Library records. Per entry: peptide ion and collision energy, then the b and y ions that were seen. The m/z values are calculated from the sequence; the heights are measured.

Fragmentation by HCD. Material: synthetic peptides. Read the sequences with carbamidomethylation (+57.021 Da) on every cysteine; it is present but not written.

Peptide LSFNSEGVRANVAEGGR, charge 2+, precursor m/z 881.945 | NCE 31
[
289.162 / 0.750 = y3
543.294 / 1.000 = y11²⁺
773.390 / 0.500 = y8
1474.729 / 0.500 = b14
]

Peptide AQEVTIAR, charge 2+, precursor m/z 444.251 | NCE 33
[
175.119 / 0.280 = y1
200.103 / 0.330 = b2
246.156 / 0.100 = y2
329.146 / 0.090 = b3
359.240 / 0.090 = y3
460.288 / 0.400 = y4
559.356 / 0.400 = y5
688.399 / 1.000 = y6
816.457 / 0.020 = y7
]

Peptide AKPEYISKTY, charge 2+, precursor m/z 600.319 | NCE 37
[
182.081 / 0.800 = y1
200.139 / 0.740 = b2
283.129 / 1.000 = y2
411.224 / 0.510 = y3
498.256 / 0.900 = y4
500.753 / 0.540 = y8²⁺
564.800 / 0.040 = y9²⁺
589.298 / 0.040 = b5
611.340 / 0.420 = y5
702.382 / 0.060 = b6
774.403 / 0.620 = y6
789.414 / 0.040 = b7
903.446 / 0.340 = y7
1000.499 / 0.640 = y8
]

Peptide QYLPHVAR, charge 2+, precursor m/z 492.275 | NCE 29
[
175.119 / 0.080 = y1
241.645 / 0.090 = y4²⁺
246.156 / 0.060 = y2
290.172 / 0.430 = y5²⁺
292.129 / 0.150 = b2
345.224 / 0.090 = y3
346.714 / 0.050 = y6²⁺
405.213 / 0.110 = b3
482.283 / 0.110 = y4
579.336 / 1.000 = y5
692.420 / 0.270 = y6
855.484 / 0.040 = y7
]

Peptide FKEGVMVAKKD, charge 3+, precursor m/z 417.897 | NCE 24
[
134.045 / 0.206 = y1
231.140 / 0.088 = y4²⁺
262.140 / 0.353 = y2
276.171 / 0.235 = b2
280.674 / 0.265 = y5²⁺
346.194 / 0.382 = y6²⁺
390.235 / 0.177 = y3
405.213 / 0.059 = b3
424.239 / 0.177 = y8²⁺
461.272 / 0.853 = y4
488.760 / 1.000 = y9²⁺
552.808 / 0.588 = y10²⁺
559.823 / 0.059 = b10²⁺
560.340 / 0.676 = y5
561.303 / 0.323 = b5
691.381 / 0.265 = y6
692.344 / 0.382 = b6
791.412 / 0.059 = b7
]